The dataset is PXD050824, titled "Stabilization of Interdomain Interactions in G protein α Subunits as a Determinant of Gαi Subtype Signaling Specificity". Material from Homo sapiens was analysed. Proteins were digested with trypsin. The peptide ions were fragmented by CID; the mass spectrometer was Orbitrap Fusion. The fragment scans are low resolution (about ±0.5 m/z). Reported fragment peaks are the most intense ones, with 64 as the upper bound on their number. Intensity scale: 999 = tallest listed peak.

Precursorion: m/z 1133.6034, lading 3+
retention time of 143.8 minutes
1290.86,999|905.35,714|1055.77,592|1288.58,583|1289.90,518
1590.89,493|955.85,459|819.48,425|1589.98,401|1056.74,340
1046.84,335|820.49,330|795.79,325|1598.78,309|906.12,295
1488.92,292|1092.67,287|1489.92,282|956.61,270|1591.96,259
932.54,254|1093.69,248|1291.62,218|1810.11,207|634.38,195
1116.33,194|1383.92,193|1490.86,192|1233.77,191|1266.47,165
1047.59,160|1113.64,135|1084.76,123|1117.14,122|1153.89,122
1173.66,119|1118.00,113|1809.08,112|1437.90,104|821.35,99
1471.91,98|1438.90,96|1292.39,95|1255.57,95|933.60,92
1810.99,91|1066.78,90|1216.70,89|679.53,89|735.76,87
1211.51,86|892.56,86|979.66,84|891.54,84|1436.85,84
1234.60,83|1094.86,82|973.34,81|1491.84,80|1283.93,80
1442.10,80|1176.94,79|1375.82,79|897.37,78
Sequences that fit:
#1 [+229.1629]-FGLSSGLSNPVSLTPFQFGVSN[+0.9840]LGQEEK[+229.1629]: 35%
#2 [+229.1629]-FGLSSGLSNPVSLTPFQ[+0.9840]FGVSNLGQEEK[+229.1629]: 20%
#3 [+229.1629]-FGLSSGLSNPVSLTPFQFGVSNLGQ[+0.9840]EEK[+229.1629]: 15%
#4 [+229.1629]-FGLSSGLSN[+0.9840]PVSLTPFQFGVSNLGQEEK[+229.1629]: 10%
The fragments leave the site open.
Organism: Homo sapiens; Precursor neutral mass: 3397.788 Da
What each peak is (first sequence):
1290.86,999 (b23++ or y10)|905.35,714 (y14++)|1055.77,592 (unassigned)|1288.58,583 (unassigned)|1289.90,518 (unassigned)
1590.89,493 (b14 13C)|955.85,459 (y15++)|819.48,425 (y5)|1589.98,401 (b14)|1056.74,340 (unassigned)
1046.84,335 (unassigned)|820.49,330 (unassigned)|795.79,325 (b14++)|1598.78,309 (unassigned)|906.12,295 (unassigned)
1488.92,292 (b13)|1092.67,287 (b9)|1489.92,282 (b13 13C)|956.61,270 (unassigned)|1591.96,259 (unassigned)
932.54,254 (y6)|1093.69,248 (b9 13C)|1291.62,218 (unassigned)|1810.11,207 (y14)|634.38,195 (y3)
1116.33,194 (unassigned)|1383.92,193 (unassigned)|1490.86,192 (unassigned)|1233.77,191 (y9)|1266.47,165 (unassigned)
1047.59,160 (y7)|1113.64,135 (unassigned)|1084.76,123 (unassigned)|1117.14,122 (unassigned)|1153.89,122 (unassigned)
1173.66,119 (unassigned)|1118.00,113 (unassigned)|1809.08,112 (unassigned)|1437.90,104 (y11)|821.35,99 (unassigned)
1471.91,98 (b13-NH3)|1438.90,96 (y11 13C)|1292.39,95 (unassigned)|1255.57,95 (unassigned)|933.60,92 (y6 13C)
1810.99,91 (y14 13C)|1066.78,90 (unassigned)|1216.70,89 (y9-NH3)|679.53,89 (unassigned)|735.76,87 (unassigned)
1211.51,86 (y20++)|892.56,86 (unassigned)|979.66,84 (unassigned)|891.54,84 (b7)|1436.85,84 (unassigned)
1234.60,83 (y9 13C)|1094.86,82 (unassigned)|973.34,81 (unassigned)|1491.84,80 (unassigned)|1283.93,80 (unassigned)
1442.10,80 (unassigned)|1176.94,79 (b21++)|1375.82,79 (b12)|897.37,78 (unassigned)